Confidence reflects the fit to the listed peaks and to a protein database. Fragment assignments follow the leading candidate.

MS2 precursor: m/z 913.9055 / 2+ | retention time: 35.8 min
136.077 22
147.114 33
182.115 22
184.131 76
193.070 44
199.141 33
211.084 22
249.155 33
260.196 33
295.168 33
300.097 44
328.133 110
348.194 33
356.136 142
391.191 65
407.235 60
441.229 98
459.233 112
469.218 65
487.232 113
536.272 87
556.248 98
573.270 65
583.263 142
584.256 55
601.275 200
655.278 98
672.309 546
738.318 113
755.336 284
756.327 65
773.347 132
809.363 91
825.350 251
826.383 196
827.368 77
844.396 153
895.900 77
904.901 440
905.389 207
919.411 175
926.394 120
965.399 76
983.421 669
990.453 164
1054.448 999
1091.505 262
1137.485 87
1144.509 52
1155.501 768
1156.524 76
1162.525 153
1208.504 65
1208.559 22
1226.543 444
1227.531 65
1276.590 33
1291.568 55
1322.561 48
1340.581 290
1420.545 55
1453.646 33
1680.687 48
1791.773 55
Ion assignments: 147.114 y1, 260.196 y2, 407.235 y3, 536.272 y4, 825.350 y6, 926.394 y7, 983.421 y8, 1054.448 y9, 1155.501 y10, 1226.543 y11, 1340.581 y12, 1453.646 y13, 211.084 b2, 487.232 b4, 601.275 b5, 672.309 b6, 773.347 b7, 844.396 b8, 1680.687 b15, 965.399 y8-H2O, 990.453 y9-CH4SO, 1091.505 y10-CH4SO, 1137.485 y10-H2O, 1276.590 y12-CH4SO, 1322.561 y12-H2O, 193.070 b2-H2O, 356.136 b3-H2O, 469.218 b4-H2O, 583.263 b5-H2O, 584.256 b5-NH3, 655.278 b6-NH3, 755.336 b7-H2O, 756.327 b7-NH3, 826.383 b8-H2O, 827.368 b8-NH3, 459.233 a4, 904.901 prec-H2O++, 905.389 prec-NH3++, 136.077 Y immonium
Proposed sequence: GH(ox)YLNATAGTC(cam)EEM(ox)IK - less likely, 35%; or GH(ox)YLNATAGTC(cam)EEM(ox)LK - less likely, 35%; or none of these - less likely, 30%

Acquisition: The sample analysed here came from Arabidopsis thaliana. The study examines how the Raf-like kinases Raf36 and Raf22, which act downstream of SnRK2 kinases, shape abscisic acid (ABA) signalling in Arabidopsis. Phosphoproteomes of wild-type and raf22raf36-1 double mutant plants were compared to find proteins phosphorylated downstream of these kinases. Enzyme used for proteolysis: trypsin. Run on TripleTOF 5600.